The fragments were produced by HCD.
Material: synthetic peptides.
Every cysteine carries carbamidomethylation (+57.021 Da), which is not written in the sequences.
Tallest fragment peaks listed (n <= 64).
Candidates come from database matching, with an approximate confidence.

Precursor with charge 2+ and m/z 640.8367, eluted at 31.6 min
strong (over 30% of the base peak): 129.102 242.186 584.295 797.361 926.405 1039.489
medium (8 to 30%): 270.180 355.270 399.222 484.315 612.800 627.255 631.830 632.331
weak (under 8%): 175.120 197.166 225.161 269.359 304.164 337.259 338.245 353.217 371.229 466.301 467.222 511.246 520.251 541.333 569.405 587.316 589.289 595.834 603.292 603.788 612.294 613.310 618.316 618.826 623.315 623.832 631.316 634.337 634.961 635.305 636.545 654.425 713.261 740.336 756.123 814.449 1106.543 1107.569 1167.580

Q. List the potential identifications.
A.
#1 IKLEGLCYER [99%]

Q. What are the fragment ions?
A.
175.120,y1
225.161,b2-NH3
242.186,b2
304.164,y2
337.259,b3-H2O
338.245,b3-NH3
353.217,KLE-H2O internal
355.270,b3
371.229,KLE internal
399.222,b7-NH3++
466.301,b4-H2O
467.222,y3
484.315,b4
511.246,y8-H2O++
520.251,y8++
541.333,b5
584.295,y9++
627.255,y4
631.830,p-H2O++
632.331,p-NH3++
654.425,b6
740.336,y5
797.361,y6
814.449,b7
926.405,y7
1039.489,y8
1106.543,b9
1167.580,y9

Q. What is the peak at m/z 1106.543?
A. m/z 1106.543 is labelled b9, which refers to the first 9 residues (IKLEGLCYE), charge 1+.

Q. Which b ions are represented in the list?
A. b2, b3, b4, b5, b6, b7 and b9.

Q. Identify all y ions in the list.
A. y1, y2, y3, y4, y5, y6, y7, y8 and y9.

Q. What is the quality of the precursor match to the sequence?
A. Expected m/z 640.8370; deviation -0.5 ppm.